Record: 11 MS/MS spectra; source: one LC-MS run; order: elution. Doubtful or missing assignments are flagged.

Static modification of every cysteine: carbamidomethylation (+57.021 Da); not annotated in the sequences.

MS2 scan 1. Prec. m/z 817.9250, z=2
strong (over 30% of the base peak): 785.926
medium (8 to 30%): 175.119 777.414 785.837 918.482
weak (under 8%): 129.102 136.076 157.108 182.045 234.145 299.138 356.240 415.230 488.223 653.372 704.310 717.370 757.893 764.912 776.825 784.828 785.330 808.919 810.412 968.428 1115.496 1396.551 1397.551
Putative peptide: RGM[+15.9949]IKDQMAGVTGVR [uncertain]
Peak assignments: 157.108 is y1-18, 175.119 is y1, 415.230 is y4-17, 653.372 is b6-64, 717.370 is b6, 785.926 is p-64^2, 808.919 is p-18^2, 918.482 is y9

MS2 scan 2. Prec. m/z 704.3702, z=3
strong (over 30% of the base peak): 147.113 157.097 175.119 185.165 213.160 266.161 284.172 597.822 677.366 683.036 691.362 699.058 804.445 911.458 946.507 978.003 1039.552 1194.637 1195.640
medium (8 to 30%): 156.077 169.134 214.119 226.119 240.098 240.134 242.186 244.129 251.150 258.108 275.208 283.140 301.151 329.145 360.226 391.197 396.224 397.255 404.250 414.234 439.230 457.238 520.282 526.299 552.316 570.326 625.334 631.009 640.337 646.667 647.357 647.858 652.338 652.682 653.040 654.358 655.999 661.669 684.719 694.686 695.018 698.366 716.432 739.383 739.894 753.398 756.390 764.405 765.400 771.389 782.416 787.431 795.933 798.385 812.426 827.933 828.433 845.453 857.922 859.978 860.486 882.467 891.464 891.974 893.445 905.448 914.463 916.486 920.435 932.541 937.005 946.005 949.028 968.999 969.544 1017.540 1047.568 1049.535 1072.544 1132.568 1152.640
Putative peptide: GVGDKLNQM[+15.9949]LKEQQELHK [secure]
Theoretical neutral mass: 2110.0841 Da | Share of listed intensity explained: 45% | Residues the ladder does not order: G1-V2, N7-Q8
Peak assignments: 147.113 is y1, 157.097 is b2, 214.119 is b3, 266.161 is y2-18, 284.172 is y2, 301.151 is a4, 329.145 is b4, 397.255 is y3, 414.234 is int. GDKL, 439.230 is b5-18, 457.238 is b5, 520.282 is y8^2, 526.299 is y4, 552.316 is b6-18, 570.326 is b6, 652.338 is y16^3, 654.358 is y5, 683.036 is p-64^3, 698.366 is p-18^3, 764.405 is y6-18, 771.389 is y12^2, 782.416 is y6, 795.933 is y13-64^2, 812.426 is b8, 827.933 is y13^2, 828.433 is y13^2 M+1, 857.922 is b15^2, 859.978 is y14-64^2, 860.486 is y14-64^2 M+1, 891.974 is y14^2, 893.445 is y7-18, 911.458 is y7, 914.463 is b16^2, 946.005 is y16-64^2, 946.507 is y16-64^2 M+1, 968.999 is y16-18^2, 978.003 is y16^2, 1039.552 is y8, 1072.544 is b10, 1152.640 is y9
Likely co-fragmented peptide: IVFDKISAEEKK [z=2] - 213.160 is b2, 275.208 is y2, 360.226 is b3, 404.250 is y3, 691.362 is y6, 716.432 is b6, 804.445 is y7, 932.541 is y8, 1047.568 is y9, 1194.637 is y10

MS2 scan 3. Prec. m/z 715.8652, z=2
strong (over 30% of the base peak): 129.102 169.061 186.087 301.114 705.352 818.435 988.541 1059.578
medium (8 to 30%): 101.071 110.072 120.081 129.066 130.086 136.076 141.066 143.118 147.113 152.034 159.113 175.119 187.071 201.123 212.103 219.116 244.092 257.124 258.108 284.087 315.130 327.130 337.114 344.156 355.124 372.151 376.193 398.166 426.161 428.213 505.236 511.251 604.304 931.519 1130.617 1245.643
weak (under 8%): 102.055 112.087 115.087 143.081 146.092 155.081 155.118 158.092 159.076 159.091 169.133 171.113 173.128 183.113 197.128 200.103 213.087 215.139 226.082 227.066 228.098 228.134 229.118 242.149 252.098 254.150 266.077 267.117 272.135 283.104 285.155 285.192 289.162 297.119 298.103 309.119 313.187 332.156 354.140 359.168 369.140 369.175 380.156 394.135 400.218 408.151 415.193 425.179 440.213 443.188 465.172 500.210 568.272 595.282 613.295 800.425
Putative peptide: GQDAAGIITVESNR [secure]
Theoretical neutral mass: 1429.7161 Da | Share of listed intensity explained: 71% | Residues the ladder does not order: G1-Q2
Peak assignments: 101.071 is Q immonium, 102.055 is E immonium, 112.087 is R-17 immonium, 115.087 is int. AA-28, 129.066 is int. AG, 143.081 is int. AA, 143.118 is int. GI-28, 158.092 is a2, 159.076 is int. DA-28, 169.061 is b2-17, 171.113 is int. GI, 173.128 is int. TV-28, 175.119 is y1, 183.113 is int. TV-18, 186.087 is b2, 187.071 is int. DA, 197.128 is int. IT-18, 200.103 is int. AAG, 201.123 is int. TV, 215.139 is int. IT, 229.118 is int. VE, 242.149 is int. AGI, 244.092 is int. QD, 258.108 is int. DAA, 272.135 is y2-17, 283.104 is b3-18, 284.087 is b3-17, 289.162 is y2, 301.114 is b3, 313.187 is int. AAGI, 315.130 is int. QDA, 344.156 is a4, 354.140 is b4-18, 355.124 is b4-17, 359.168 is y3-17, 372.151 is b4, 376.193 is y3, 415.193 is a5, 425.179 is b5-18, 426.161 is b5-17, 443.188 is b5, 500.210 is b6, 505.236 is y4, 595.282 is b7-18, 604.304 is y5, 613.295 is b7, 705.352 is y6, 800.425 is y7-18, 818.435 is y7, 931.519 is y8, 988.541 is y9, 1059.578 is y10, 1130.617 is y11, 1245.643 is y12

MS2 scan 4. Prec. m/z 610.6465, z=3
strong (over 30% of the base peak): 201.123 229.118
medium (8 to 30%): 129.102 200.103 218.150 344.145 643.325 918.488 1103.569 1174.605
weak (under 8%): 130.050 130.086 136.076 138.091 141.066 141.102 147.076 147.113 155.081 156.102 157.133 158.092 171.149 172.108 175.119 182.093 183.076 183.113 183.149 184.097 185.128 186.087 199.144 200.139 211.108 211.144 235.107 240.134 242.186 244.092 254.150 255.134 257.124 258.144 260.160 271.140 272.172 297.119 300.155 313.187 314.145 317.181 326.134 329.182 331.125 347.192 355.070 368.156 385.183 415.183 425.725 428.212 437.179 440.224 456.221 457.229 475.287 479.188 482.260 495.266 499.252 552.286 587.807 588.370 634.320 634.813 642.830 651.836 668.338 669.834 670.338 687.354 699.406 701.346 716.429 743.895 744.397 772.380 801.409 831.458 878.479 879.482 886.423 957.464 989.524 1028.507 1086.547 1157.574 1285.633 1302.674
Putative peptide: DLDLAQANASDQLKEAK [secure]
Theoretical neutral mass: 1828.9167 Da | Share of listed intensity explained: 79% | Residues the ladder does not order: D1-L2
Peak assignments: 129.102 is y1-18, 130.086 is y1-17, 147.113 is y1, 157.133 is int. LA-28, 158.092 is int. AN-28, 172.108 is int. AQ-28, 185.128 is int. LA, 186.087 is int. AN, 200.103 is int. AQ, 200.139 is y2-18, 201.123 is a2, 211.108 is b2-18, 218.150 is y2, 229.118 is b2, 240.134 is int. KE-18, 242.186 is int. LK, 244.092 is int. DQ, 257.124 is int. ANA, 258.144 is int. KE, 271.140 is int. AQA, 300.155 is int. DLA, 313.187 is int. LAQ, 314.145 is int. QAN, 326.134 is b3-18, 329.182 is y3-18, 331.125 is int. SDQ, 344.145 is b3, 347.192 is y3, 385.183 is int. AQAN, 428.212 is int. DLAQ, 457.229 is b4, 475.287 is y4, 495.266 is y9^2, 552.286 is y10^2, 587.807 is y11^2, 588.370 is y5, 642.830 is y12-18^2, 643.325 is y12-17^2, 651.836 is y12^2, 687.354 is y13^2, 699.406 is y6-17, 716.429 is y6, 743.895 is y14^2, 744.397 is y14^2 M+1, 801.409 is y15^2, 831.458 is y7, 918.488 is y8, 989.524 is y9, 1086.547 is y10-17, 1103.569 is y10, 1157.574 is y11-17, 1174.605 is y11, 1285.633 is y12-17, 1302.674 is y12

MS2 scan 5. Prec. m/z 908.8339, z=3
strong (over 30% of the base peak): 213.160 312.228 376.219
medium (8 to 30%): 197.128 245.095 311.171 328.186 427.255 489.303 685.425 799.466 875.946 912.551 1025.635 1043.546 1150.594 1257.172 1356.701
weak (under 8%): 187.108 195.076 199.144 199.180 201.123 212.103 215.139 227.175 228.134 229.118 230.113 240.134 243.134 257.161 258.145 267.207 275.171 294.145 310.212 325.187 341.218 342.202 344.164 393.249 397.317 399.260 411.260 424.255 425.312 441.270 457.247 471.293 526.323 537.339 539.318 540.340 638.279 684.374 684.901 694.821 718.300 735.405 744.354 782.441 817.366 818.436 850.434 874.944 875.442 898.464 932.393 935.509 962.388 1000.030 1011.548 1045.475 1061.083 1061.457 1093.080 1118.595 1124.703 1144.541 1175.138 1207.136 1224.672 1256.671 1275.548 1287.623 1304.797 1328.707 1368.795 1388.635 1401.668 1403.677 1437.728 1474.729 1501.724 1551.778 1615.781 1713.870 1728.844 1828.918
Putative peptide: IVVIDVSETRDEPM[+15.9949]VLINPVITQK [secure]
Theoretical neutral mass: 2723.4779 Da | Share of listed intensity explained: 78% | Residues the ladder does not order: I1-V2, T9-E12, P13-M14, P19-V20, Q23-K24
Peak assignments: 187.108 is int. VS, 197.128 is int. PV, 199.144 is int. VV, 199.180 is int. LI-28, 201.123 is int. ID-28, 212.103 is int. NP, 213.160 is b2, 215.139 is int. IT, 227.175 is int. LI, 228.134 is int. IN, 229.118 is int. ID, 230.113 is int. TQ, 245.095 is int. PM[+15.9949], 257.161 is y2-18, 258.145 is y2-17, 275.171 is y2, 310.212 is int. PVI, 311.171 is int. NPV, 312.228 is b3, 325.187 is int. INP, 328.186 is int. VID, 341.218 is int. LIN, 344.164 is int. PM[+15.9949]V, 376.219 is y3, 397.317 is a4, 411.260 is int. PVIT, 424.255 is int. INPV, 425.312 is b4, 427.255 is int. VVID, 457.247 is int. PM[+15.9949]VL, 471.293 is y4-18, 489.303 is y4, 539.318 is int. PVITQ, 540.340 is b5, 684.374 is int. PM[+15.9949]VLIN, 684.901 is y12^2, 685.425 is y6, 782.441 is y7-17, 799.466 is y7, 850.434 is b15^2, 898.464 is b16-17^2, 912.551 is y8, 935.509 is y16^2, 1000.030 is y17^2, 1011.548 is y18-64^2, 1025.635 is y9, 1043.546 is y18^2, 1061.083 is y19-64^2, 1093.080 is y19^2, 1118.595 is b20^2, 1124.703 is y10, 1150.594 is y20^2, 1175.138 is b21^2, 1207.136 is y21^2, 1224.672 is y22-64^2, 1256.671 is y22^2, 1257.172 is y22^2 M+1, 1304.797 is y12-64, 1328.707 is a12, 1356.701 is b12, 1368.795 is y12

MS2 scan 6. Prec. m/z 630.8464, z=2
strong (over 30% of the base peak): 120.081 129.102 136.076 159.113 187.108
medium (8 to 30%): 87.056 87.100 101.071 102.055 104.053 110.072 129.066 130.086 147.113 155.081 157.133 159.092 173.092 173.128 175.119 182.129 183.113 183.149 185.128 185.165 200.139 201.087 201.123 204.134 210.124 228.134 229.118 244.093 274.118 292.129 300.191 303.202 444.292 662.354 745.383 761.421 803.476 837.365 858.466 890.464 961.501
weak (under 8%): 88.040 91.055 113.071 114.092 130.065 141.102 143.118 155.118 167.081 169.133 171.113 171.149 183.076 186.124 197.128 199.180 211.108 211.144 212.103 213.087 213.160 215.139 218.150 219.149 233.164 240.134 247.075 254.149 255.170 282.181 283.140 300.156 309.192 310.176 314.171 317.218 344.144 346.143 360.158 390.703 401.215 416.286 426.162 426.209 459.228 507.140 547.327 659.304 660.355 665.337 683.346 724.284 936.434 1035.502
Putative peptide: SVLAEVDMLVGK [secure]
Theoretical neutral mass: 1259.6795 Da | Share of listed intensity explained: 37% | Residues the ladder does not order: S1-V2
Peak assignments: 88.040 is D immonium, 102.055 is E immonium, 104.053 is M immonium, 129.102 is y1-18, 130.086 is y1-17, 147.113 is y1, 159.113 is a2, 186.124 is y2-18, 187.108 is b2, 204.134 is y2, 282.181 is b3-18, 300.156 is int. AEV, 300.191 is b3, 303.202 is y3, 314.171 is int. LAE, 344.144 is int. EVD, 346.143 is int. VDM, 360.158 is int. DML, 416.286 is y4, 459.228 is int. VDML, 547.327 is y5, 662.354 is y6, 761.421 is y7, 890.464 is y8, 961.501 is y9

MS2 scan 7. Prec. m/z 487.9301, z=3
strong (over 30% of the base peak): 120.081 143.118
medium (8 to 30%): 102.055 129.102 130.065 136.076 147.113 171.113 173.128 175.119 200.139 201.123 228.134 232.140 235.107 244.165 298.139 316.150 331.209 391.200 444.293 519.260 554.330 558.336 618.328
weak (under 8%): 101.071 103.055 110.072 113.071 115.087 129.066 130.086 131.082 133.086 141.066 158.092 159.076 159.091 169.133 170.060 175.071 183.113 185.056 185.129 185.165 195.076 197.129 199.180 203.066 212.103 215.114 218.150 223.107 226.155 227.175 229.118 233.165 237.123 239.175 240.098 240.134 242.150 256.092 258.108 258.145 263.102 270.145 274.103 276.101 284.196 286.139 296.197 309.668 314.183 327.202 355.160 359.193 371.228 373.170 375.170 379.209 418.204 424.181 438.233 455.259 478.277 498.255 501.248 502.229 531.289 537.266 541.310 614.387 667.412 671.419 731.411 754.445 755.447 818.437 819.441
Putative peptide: GTDIQEFINIVGR [secure]
Theoretical neutral mass: 1460.7623 Da | Share of listed intensity explained: 28% | Residues the ladder does not order: G1-T2, I4-F7
Peak assignments: 101.071 is Q immonium, 102.055 is E immonium, 120.081 is F immonium, 131.082 is a2, 141.066 is b2-18, 158.092 is y1-17, 159.076 is b2, 175.119 is y1, 215.114 is y2-17, 232.140 is y2, 256.092 is b3-18, 274.103 is b3, 314.183 is y3-17, 327.202 is int. NIV, 331.209 is y3, 444.293 is y4, 541.310 is y5-17, 558.336 is y5, 671.419 is y6

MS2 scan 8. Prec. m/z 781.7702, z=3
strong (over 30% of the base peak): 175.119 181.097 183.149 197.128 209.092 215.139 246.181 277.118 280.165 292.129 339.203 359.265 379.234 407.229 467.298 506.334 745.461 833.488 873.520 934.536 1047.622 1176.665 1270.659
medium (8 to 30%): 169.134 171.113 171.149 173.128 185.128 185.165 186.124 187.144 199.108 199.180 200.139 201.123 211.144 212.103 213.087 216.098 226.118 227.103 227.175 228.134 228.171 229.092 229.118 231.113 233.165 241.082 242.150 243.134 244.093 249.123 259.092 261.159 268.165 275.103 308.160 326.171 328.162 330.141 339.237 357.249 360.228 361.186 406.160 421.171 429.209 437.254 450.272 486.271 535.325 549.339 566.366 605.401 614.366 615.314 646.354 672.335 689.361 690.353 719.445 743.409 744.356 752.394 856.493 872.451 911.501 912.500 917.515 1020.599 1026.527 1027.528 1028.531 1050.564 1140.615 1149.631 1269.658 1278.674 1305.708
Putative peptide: LGAEFHIPHGLANALLISNTVR [uncertain]
Peak assignments: 171.113 is b2, 175.119 is y1, 242.150 is b3, 328.162 is b6^2

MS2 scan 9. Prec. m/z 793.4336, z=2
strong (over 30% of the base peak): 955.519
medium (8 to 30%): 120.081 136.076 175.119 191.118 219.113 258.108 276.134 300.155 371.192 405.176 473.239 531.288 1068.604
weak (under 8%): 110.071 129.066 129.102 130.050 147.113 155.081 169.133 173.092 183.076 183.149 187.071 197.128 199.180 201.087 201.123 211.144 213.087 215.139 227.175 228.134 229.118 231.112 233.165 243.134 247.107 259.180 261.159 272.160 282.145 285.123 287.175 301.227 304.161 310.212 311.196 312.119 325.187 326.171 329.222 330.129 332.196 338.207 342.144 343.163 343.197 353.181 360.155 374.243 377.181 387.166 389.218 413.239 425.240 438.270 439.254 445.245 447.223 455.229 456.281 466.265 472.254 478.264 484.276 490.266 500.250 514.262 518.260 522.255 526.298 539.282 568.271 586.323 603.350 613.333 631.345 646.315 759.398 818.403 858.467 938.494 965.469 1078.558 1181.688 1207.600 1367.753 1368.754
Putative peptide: FAGELLPVIDNLER [secure]
Theoretical neutral mass: 1584.8512 Da | Share of listed intensity explained: 74% | Residues the ladder does not order: F1-A2, N11-L12
Peak assignments: 120.081 is F immonium, 129.066 is int. AG, 169.133 is int. PV-28, 175.119 is y1, 183.149 is int. LP-28, 187.071 is int. GE, 191.118 is a2, 197.128 is int. PV, 199.180 is int. LL-28, 201.123 is int. ID-28, 211.144 is int. LP, 215.139 is int. EL-28, 219.113 is b2, 227.175 is int. LL, 228.134 is int. NL, 229.118 is int. ID, 243.134 is int. EL, 258.108 is int. AGE, 276.134 is b3, 282.145 is int. GEL-18, 300.155 is int. GEL, 304.161 is y2, 310.212 is int. LPV, 343.163 is int. IDN, 371.192 is int. AGEL, 377.181 is a4, 387.166 is b4-18, 405.176 is b4, 413.239 is int. GELL, 425.240 is int. PVID, 478.264 is y8^2, 490.266 is a5, 500.250 is b5-18, 514.262 is y4-17, 518.260 is b5, 531.288 is y4, 539.282 is int. PVIDN, 603.350 is a6, 613.333 is b6-18, 631.345 is b6, 646.315 is y5, 759.398 is y6, 858.467 is y7, 938.494 is y8-17, 955.519 is y8, 1068.604 is y9, 1181.688 is y10, 1367.753 is y12, 1368.754 is y12 M+1

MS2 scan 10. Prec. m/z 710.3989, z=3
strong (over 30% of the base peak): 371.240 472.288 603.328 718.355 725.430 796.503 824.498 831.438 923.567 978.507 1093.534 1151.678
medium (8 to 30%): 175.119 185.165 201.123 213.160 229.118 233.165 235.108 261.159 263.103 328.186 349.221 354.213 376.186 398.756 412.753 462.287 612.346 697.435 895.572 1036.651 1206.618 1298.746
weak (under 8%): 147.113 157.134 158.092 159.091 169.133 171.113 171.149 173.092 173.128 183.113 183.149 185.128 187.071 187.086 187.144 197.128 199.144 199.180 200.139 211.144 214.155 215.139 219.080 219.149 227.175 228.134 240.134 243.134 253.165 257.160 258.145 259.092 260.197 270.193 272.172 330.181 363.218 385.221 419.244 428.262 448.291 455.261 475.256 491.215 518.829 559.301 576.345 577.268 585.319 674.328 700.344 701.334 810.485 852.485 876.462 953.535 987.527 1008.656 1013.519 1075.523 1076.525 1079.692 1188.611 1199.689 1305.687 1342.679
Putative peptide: LRDLGGLVVIDFIDMTPVR [secure]
Theoretical neutral mass: 2128.1714 Da | Share of listed intensity explained: 89% | Residues the ladder does not order: L1-R2, L4-G6, P17-V18
Peak assignments: 158.092 is y1-17, 169.133 is int. PV-28, 171.113 is int. LG, 171.149 is int. VV-28, 175.119 is y1, 185.165 is int. LV-28, 197.128 is int. PV, 199.144 is int. VV, 201.123 is int. DL-28, 213.160 is int. LV, 228.134 is y4-17^2, 229.118 is int. DL, 233.165 is int. FI-28, 235.108 is int. DF-28, 253.165 is b2-17, 257.160 is y2-17, 261.159 is int. FI, 263.103 is int. DF, 270.193 is b2, 328.186 is int. VID, 354.213 is y3-17, 363.218 is b7^2, 371.240 is y3, 376.186 is int. IDF, 385.221 is b3, 412.753 is b8^2, 455.261 is y4-17, 462.287 is b9^2, 472.288 is y4, 475.256 is int. VIDF, 491.215 is int. DFID, 518.829 is b10^2, 576.345 is b11^2, 585.319 is y5-18, 603.328 is y5, 612.346 is b6, 697.435 is a7, 700.344 is y6-18, 701.334 is y6-17, 718.355 is y6, 725.430 is b7, 796.503 is a8, 824.498 is b8, 831.438 is y7, 895.572 is a9, 923.567 is b9, 978.507 is y8, 1008.656 is a10, 1036.651 is b10, 1075.523 is y9-18, 1076.525 is y9-18 M+1, 1093.534 is y9, 1151.678 is b11, 1188.611 is y10-18, 1206.618 is y10, 1298.746 is b12, 1305.687 is y11

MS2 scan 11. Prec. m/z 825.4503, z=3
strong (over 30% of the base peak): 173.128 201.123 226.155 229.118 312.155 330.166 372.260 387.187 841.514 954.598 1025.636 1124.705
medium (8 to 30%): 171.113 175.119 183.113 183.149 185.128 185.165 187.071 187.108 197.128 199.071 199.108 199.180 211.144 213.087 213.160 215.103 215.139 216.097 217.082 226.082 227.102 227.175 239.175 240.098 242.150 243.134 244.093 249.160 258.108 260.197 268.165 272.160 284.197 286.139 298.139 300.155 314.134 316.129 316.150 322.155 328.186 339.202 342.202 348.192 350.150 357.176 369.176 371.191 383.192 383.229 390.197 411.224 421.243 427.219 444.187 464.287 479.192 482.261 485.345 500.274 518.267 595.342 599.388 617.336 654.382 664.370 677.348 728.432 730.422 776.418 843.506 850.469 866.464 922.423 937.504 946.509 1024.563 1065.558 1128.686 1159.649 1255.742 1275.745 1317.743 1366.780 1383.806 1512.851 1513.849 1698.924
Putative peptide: IDTVALYWEQMVAILENIPKK [secure]
Theoretical neutral mass: 2473.3291 Da | Share of listed intensity explained: 49% | Residues the ladder does not order: I1-D2, V4-A5, L6-Y7, P19-K21
Peak assignments: 201.123 is a2, 229.118 is b2, 272.160 is int. TVA, 284.197 is int. VAL, 298.139 is int. DTV-18, 312.155 is b3-18, 316.150 is int. DTV, 330.166 is b3, 348.192 is int. ALY, 357.176 is int. LEN, 372.260 is y3, 387.187 is int. DTVA, 411.224 is b4-18, 444.187 is int. WEQ, 479.192 is int. YWE, 482.261 is b5-18, 485.345 is y4, 500.274 is b5, 595.342 is b6-18, 599.388 is y5, 728.432 is y6, 776.418 is b7, 841.514 is y7, 954.598 is y8, 1025.636 is y9, 1124.705 is y10, 1255.742 is y11, 1366.780 is y12-17, 1383.806 is y12, 1512.851 is y13, 1513.849 is y13 M+1, 1698.924 is y14
Likely co-fragmented peptide: LIEEESLKDNTTQVLAVVPVAIASYLLNEK [z=4] - 227.175 is b2, 390.197 is y3, 866.464 is y7, 937.504 is y8, 1317.743 is y12

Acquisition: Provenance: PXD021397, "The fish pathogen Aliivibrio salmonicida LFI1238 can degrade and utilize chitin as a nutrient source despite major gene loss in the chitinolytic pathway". Origin (species): Aliivibrio salmonicida LFI1238. Recorded for this sample: strain: LFI1238; medium: minimal medium with 1% beta-chitin as sole carbon source; time: mid-exponential phase. Protein digestion was performed with trypsin. Setup: Q Exactive, HCD.